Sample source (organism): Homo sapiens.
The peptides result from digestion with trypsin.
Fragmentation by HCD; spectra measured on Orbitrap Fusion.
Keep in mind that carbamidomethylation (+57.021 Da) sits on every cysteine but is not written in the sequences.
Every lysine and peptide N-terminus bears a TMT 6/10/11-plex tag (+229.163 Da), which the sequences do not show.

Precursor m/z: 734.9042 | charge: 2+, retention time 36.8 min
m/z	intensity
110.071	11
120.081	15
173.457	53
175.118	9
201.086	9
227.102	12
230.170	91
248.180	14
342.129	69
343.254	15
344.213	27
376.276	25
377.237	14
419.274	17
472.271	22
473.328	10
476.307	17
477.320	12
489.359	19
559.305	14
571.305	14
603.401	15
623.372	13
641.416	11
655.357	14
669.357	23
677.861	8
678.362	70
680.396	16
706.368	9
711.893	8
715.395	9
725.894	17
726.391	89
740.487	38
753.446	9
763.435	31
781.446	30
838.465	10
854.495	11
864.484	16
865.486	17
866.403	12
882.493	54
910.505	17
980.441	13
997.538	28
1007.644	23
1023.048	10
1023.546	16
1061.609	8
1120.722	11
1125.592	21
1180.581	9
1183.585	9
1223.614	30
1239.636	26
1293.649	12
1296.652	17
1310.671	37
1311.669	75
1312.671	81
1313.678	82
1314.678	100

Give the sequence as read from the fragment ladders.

The precursor sits at m/z 734.9042 with charge 2+, so the neutral mass is 1467.794 Da.

y ions in order from the C-terminus, measured from water plus a proton (19.018):
y2 489.359: +470.341 = tentatively K(+229.16) + L/I, order unknown
y3 603.401: +114.042 = N
y4 763.435: +160.034 = C(+57.02)
y5 910.505: +147.070 = F
y6 997.538: +87.033 = S
y7 1125.592: +128.054 = Q
MH+ exceeds the last y ion by 343.21, corresponding to N with the terminal +229.16

b-ion series, N-terminus onward, starting at 1.007 (a proton):
b1 344.213: +343.206 = N with the terminal +229.16
b2 472.271: +128.058 = Q
b3 559.305: +87.034 = S
b4 706.368: +147.063 = F
b5 866.403: +160.035 = C(+57.02)
b6 980.441: +114.038 = N
(MH+ - H2O) less the final b ion: 470.35 = tentatively K(+229.16) + L/I, order unknown

These steps get as far as NQSFCN(470.341 Da), leaving the gaps open.

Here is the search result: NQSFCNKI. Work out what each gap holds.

Gap 470.341 -> K[+229.1629]I (470.342)
Calculated mass 1467.791 Da; observed 1467.794 Da.

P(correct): 99%
Peak identities: 489.359: y2 | 603.401: y3 | 763.435: y4 | 910.505: y5 | 997.538: y6 | 1125.592: y7 | 344.213: b1 | 472.271: b2 | 559.305: b3 | 706.368: b4 | 866.403: b5 | 980.441: b6 | 669.357: b7(2+) | 725.894: parent-H2O(2+) | 726.391: parent-NH3(2+) | 120.081: Imm-F | 230.170: whole tag